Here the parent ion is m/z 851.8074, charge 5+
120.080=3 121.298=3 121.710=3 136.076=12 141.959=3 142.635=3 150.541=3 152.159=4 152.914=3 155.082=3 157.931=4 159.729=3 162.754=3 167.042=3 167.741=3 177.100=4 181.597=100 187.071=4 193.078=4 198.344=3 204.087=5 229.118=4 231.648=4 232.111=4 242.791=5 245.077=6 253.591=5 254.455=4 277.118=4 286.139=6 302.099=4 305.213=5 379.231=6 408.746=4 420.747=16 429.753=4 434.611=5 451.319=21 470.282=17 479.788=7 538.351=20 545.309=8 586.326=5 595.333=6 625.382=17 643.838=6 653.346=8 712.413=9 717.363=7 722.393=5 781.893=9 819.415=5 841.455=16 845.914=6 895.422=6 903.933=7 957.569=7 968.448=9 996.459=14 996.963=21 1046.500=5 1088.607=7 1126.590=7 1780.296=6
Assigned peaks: 451.319 [y(1)]; 538.351 [y(2)]; 625.382 [y(3)]; 712.413 [y(4)]; 841.455 [y(5)]; 1126.590 [y(8)]; 379.231 [b(4)²⁺]; 429.753 [b(5)²⁺]; 957.569 [b(6)]; 1088.607 [b(7)]; 595.333 [b(8)²⁺]; 717.363 [b(10)²⁺]; 845.914 [b(12)²⁺]; 996.459 [b(15)²⁺]; 420.747 [b(5)-H2O²⁺]; 470.282 [b(6)-H2O²⁺]; 586.326 [b(8)-H2O²⁺]; 643.838 [b(9)-H2O²⁺]; 286.139 [internal-EGV]; 302.099 [internal-DEG]; 136.076 [imm(Y)]; 305.213 [tag ion]; 996.963 [b(15)²⁺ M+1]
Best candidate: (tmtpro)-THTLTVMTDEQEDEGVYTC(cam)VATNEVGEVESSSK(tmtpro) isolated at M+1 (prob. 0.70); or (tmtpro)-THTLTVMTDEQ(deam)EDEGVYTC(cam)VATNEVGEVESSSK(tmtpro) (prob. 0.15); or none of these (prob. 0.15)
A deamidated peptide is hard to tell from a heavier isotope of the unmodified one.
Species: Mus musculus
Neutral mass: 4254.001 Da (M+1 peak)

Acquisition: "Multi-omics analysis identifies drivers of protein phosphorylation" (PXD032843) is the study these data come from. The sample material stems from Mus musculus. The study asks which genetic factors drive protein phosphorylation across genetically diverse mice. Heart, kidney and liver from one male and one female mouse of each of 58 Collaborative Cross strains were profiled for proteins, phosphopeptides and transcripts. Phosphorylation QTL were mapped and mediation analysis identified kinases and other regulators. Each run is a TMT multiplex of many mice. Proteins were proteolysed with trypsin. Acquired with HCD fragmentation.